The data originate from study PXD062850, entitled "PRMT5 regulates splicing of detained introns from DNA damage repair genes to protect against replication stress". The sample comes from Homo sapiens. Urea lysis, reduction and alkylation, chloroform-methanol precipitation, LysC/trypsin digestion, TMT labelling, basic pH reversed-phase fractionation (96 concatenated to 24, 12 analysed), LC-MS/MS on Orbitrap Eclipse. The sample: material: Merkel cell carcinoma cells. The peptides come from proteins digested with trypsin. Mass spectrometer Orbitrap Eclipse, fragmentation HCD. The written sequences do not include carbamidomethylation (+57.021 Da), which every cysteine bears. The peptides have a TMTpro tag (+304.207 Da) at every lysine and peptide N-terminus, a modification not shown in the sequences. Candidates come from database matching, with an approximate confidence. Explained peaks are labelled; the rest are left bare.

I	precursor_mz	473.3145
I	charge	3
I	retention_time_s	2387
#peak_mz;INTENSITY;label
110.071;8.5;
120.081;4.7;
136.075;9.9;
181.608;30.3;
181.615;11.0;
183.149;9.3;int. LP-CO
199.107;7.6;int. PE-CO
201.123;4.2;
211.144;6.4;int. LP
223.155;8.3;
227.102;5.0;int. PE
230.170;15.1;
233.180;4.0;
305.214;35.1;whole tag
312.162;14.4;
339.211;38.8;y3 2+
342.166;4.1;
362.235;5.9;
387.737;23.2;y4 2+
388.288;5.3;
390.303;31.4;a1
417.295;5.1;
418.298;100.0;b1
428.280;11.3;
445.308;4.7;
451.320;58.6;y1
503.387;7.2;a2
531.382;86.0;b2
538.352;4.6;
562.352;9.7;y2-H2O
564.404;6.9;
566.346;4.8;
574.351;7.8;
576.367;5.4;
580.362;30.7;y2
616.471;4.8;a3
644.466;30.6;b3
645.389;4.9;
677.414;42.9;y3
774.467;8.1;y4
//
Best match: IILPPEK
Estimated confidence: confident
Modifications: only the fixed ones
Theoretical neutral mass: 1416.9201 Da
Precursor error: +1.1 ppm
Cleavages seen: 6 of 6
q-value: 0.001
Protein's organism: Homo sapiens
Observed mass: 1416.922 Da